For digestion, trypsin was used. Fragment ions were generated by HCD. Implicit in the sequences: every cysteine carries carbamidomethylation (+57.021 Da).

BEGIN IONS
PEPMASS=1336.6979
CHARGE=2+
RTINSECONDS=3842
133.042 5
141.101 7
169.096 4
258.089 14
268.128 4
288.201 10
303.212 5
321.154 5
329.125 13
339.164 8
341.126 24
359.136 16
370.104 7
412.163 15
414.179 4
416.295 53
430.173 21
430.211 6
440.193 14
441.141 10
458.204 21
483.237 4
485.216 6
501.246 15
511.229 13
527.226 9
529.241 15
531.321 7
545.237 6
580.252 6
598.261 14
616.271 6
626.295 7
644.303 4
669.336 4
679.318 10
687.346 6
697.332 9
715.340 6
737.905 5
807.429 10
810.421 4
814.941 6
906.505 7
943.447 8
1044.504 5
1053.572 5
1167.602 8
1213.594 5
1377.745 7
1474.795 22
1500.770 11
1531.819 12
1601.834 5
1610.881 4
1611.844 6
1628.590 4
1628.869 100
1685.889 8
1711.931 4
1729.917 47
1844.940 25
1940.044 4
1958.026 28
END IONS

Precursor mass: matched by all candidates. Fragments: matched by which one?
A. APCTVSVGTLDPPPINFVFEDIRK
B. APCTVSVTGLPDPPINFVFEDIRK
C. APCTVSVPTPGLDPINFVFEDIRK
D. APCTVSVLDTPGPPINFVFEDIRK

APCTVSVLDTPGPPINFVFEDIRK, labeled D. Matching the b and y ions to the spectrum gives 17 for A, 17 for B, 15 for C and 24 for D.

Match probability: 0.99
Fragment annotation: 133.042 imm C(cam); 141.101 a2; 169.096 b2; 258.089 int. PC; 303.212 y2; 329.125 b3; 341.126 int. PCT-H2O; 359.136 int. PCT; 412.163 b4-H2O; 416.295 y3; 430.173 b4; 458.204 int. PCTV; 501.246 a5; 511.229 b5-H2O; 529.241 b5; 531.321 y4; 545.237 int. PCTVS; 598.261 b6-H2O; 616.271 b6; 644.303 int. PCTVSV; 687.346 a7; 697.332 b7-H2O; 715.340 b7; 737.905 y12(2+); 807.429 y6; 814.941 y14(2+); 906.505 y7; 943.447 b9; 1044.504 b10; 1053.572 y8; 1167.602 y9; 1377.745 y11; 1474.795 y12; 1531.819 y13; 1611.844 y14-NH3; 1628.869 y14; 1729.917 y15; 1844.940 y16; 1958.026 y17